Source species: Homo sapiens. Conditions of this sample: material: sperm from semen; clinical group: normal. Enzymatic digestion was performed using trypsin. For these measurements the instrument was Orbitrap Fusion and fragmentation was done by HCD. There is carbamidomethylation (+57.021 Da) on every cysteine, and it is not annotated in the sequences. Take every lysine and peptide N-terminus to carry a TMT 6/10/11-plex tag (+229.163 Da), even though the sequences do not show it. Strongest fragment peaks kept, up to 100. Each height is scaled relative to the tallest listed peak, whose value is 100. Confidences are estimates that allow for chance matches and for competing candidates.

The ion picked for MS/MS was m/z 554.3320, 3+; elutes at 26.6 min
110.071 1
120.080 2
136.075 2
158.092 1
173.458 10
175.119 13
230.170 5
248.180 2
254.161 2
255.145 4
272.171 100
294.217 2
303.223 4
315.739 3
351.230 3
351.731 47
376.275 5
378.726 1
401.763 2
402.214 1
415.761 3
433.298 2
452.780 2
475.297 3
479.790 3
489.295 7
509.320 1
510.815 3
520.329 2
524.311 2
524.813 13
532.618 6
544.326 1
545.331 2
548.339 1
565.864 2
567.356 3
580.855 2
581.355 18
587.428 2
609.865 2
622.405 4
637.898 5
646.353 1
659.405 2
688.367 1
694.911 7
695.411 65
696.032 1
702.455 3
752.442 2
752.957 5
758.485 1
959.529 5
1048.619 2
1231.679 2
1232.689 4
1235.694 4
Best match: KN[+0.9840]GAFALLDPR
Confidence: firm
Calculated monoisotopic mass: 1659.9714 Da; Backbone bonds with an ion: 9 of 10; Taxon: Homo sapiens; Observed mass: 1659.974 Da
Ion assignments:
ion	m/z
y_2	272.171
b_9²⁺	695.411
b_2²⁺	351.731
b_7²⁺	581.355
b_6²⁺	524.813
y_1	175.119
b_5²⁺	489.295
b_8²⁺	637.898
cleaved tag	230.170
y_9	959.529
y_2-NH3	255.145
b_4²⁺	415.761
b_2	702.455
b_1	587.428
b_6	1048.619
imm. F	120.080
y_2-H2O	254.161
b_1²⁺	294.217
y_1-NH3	158.092